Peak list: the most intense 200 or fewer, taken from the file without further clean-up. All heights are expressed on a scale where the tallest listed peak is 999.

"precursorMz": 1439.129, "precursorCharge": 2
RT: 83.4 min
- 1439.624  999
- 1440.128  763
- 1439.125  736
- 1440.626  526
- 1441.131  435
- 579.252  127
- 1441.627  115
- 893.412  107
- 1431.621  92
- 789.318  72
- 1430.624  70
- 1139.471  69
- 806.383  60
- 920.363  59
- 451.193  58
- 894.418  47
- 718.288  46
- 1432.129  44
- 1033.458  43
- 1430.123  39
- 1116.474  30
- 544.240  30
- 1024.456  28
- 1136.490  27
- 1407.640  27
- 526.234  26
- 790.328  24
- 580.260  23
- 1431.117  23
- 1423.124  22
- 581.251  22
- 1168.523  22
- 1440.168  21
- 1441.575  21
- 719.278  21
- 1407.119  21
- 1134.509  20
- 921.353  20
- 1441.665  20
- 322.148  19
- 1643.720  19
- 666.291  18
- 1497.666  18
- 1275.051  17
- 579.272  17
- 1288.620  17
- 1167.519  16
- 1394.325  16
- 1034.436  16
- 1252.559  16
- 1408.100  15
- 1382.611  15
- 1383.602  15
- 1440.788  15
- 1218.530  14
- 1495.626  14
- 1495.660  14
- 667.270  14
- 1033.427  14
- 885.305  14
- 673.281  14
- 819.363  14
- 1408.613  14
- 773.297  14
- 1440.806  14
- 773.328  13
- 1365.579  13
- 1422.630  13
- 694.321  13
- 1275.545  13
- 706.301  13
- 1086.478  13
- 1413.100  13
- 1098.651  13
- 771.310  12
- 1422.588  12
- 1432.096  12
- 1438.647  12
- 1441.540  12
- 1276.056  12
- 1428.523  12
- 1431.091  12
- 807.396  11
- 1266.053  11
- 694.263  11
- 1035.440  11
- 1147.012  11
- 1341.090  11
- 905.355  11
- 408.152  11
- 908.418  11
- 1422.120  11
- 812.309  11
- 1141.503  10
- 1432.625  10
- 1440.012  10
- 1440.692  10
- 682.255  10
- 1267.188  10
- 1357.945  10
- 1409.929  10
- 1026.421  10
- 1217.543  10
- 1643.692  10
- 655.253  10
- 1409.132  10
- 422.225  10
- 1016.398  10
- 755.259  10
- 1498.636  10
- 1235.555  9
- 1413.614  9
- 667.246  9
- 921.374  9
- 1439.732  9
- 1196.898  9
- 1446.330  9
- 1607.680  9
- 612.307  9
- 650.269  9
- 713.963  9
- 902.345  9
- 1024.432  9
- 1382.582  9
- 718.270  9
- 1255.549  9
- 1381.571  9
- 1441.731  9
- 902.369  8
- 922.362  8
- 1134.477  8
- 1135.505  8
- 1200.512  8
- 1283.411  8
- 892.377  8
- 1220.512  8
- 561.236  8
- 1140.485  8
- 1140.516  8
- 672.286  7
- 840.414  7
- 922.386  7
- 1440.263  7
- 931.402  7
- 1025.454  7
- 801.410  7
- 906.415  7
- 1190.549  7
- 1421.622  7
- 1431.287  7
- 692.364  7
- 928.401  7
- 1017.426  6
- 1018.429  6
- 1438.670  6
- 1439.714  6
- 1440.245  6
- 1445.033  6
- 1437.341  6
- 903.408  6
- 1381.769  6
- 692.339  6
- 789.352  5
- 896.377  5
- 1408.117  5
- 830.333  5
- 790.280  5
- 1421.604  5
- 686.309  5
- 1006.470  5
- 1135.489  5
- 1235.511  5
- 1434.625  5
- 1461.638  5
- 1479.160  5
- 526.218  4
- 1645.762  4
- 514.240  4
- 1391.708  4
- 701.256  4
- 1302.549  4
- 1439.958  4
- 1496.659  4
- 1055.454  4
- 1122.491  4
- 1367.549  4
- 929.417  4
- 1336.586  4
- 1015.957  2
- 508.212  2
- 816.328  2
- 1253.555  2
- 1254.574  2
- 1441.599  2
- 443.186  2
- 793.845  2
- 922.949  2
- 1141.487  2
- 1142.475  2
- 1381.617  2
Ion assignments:
b4	443.186
y3	451.193
b5-H2O	526.234
b5	544.240
y4-H2O	561.236
y4	579.252
y4 isotope	580.260
y5	692.339
b6-NH3	701.256
b6	718.288
b7-H2O	771.310
b7	789.318
y6-NH3	789.352
b7 isotope	790.328
y6	806.383
y7	893.412
y7 isotope	894.418
b8-H2O	902.345
b8	920.363
b8 isotope	921.374
b9-NH3	1016.398
y8	1024.456
y8 isotope	1025.454
b9	1033.458
b10-H2O	1116.474
b10	1134.509
b10 isotope	1135.505
y9	1139.471
y19^2+	1167.519
b11-H2O	1217.543
b11-NH3	1218.530
b11	1235.555
y10	1252.559
y10 isotope	1253.555
y21-H2O^2+	1266.053
y21^2+	1275.051
y21^2+ isotope	1275.545
y21^2+ 2nd isotope	1276.056
b12-NH3	1365.579
y11	1381.617
b12	1382.611
parent-H2O^2+	1430.123
parent-H2O^2+ isotope	1430.624
parent-H2O^2+ 2nd isotope	1431.117
parent^2+	1439.125
parent^2+ isotope	1439.624
y12	1495.660
y12 isotope	1496.659
b14-H2O	1607.680
First choice: EAQNTC[+71.0371]AMLTTFNEIDMSNIQEM[+15.9949]R, probability 99%
Formula: C116H189N33O44S4
Backbone bonds with an ion: 19 of 23
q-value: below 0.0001
Protein's organism: Homo sapiens
Observed mass: 2876.243 Da

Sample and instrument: Source species: Homo sapiens. Sample conditions: material: cerebral cortex; clinical group: chronic traumatic encephalopathy; extract: sarkosyl-insoluble fraction. Proteins were subjected to digestion with trypsin. Acquisition instrument: timsTOF Pro.